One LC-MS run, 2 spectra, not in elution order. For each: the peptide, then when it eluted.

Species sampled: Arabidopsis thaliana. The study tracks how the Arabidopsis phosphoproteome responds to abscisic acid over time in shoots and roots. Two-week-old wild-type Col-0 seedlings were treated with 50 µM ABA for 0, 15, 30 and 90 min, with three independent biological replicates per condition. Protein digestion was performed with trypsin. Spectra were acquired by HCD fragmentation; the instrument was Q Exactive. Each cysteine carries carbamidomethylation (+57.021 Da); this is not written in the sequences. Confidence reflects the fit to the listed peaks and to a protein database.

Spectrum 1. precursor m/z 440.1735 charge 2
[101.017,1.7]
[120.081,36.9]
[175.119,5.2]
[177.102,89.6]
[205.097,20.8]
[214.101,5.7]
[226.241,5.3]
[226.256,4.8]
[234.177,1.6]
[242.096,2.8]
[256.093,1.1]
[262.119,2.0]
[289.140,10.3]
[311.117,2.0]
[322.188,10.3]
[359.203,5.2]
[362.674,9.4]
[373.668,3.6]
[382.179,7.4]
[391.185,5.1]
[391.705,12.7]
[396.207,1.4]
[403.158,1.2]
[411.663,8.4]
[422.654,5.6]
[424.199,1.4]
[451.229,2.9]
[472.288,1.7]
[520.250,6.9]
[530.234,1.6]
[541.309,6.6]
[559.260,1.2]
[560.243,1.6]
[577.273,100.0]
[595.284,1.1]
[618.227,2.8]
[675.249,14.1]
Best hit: GFGS(ph)EFR
Estimated probability: 0.99
Matched peaks:
m/z 175.119: y(1)
m/z 322.188: y(2)
m/z 451.229: y(3)
m/z 618.227: y(4)
m/z 675.249: y(5)
m/z 411.663: y(6)(2+)
m/z 205.097: b(2)
m/z 262.119: b(3)
m/z 520.250: y(4)-98
m/z 577.273: y(5)-98
m/z 289.140: y(5)-98(2+)
m/z 362.674: y(6)-98(2+)
m/z 177.102: a(2)
m/z 391.185: p-98(2+)
m/z 120.081: immonium F
Elution time: 54.9 minutes

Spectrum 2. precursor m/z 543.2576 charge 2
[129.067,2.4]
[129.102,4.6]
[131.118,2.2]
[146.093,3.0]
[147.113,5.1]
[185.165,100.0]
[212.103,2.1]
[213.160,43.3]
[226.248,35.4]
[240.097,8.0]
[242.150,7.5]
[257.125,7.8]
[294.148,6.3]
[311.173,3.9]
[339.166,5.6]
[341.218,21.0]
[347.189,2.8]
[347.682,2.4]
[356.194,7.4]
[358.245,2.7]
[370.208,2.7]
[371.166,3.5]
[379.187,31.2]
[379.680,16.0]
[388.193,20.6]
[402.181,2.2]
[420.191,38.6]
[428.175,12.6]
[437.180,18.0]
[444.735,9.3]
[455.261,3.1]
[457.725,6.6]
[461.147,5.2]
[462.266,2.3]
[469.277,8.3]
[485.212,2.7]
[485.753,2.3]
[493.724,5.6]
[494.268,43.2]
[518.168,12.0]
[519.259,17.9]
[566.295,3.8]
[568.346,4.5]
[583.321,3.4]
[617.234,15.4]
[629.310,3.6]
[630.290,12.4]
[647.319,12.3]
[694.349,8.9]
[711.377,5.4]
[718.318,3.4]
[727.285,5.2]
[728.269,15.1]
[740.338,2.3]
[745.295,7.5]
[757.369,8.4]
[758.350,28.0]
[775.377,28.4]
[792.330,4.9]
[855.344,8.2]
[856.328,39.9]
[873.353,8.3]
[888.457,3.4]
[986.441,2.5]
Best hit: VIQQVGS(ph)M(ox)K
Estimated probability: 0.99
Matched peaks:
m/z 147.113: y(1)
m/z 294.148: y(2)
m/z 461.147: y(3)
m/z 518.168: y(4)
m/z 617.234: y(5)
m/z 745.295: y(6)
m/z 873.353: y(7)
m/z 437.180: y(7)(2+)
m/z 986.441: y(8)
m/z 493.724: y(8)(2+)
m/z 213.160: b(2)
m/z 341.218: b(3)
m/z 469.277: b(4)
m/z 568.346: b(5)
m/z 129.102: y(1)-18
m/z 420.191: y(4)-98
m/z 519.259: y(5)-98
m/z 647.319: y(6)-98
m/z 727.285: y(6)-18
m/z 728.269: y(6)-17
m/z 775.377: y(7)-98
m/z 855.344: y(7)-18
m/z 856.328: y(7)-17
m/z 388.193: y(7)-98(2+)
m/z 428.175: y(7)-18(2+)
m/z 888.457: y(8)-98
m/z 444.735: y(8)-98(2+)
m/z 485.212: y(8)-17(2+)
m/z 185.165: a(2)
m/z 494.268: p-98(2+)
m/z 242.150: int IQ
m/z 257.125: int QQ
m/z 356.194: int QQV
m/z 370.208: int IQQ
Elution time: 23.1 minutes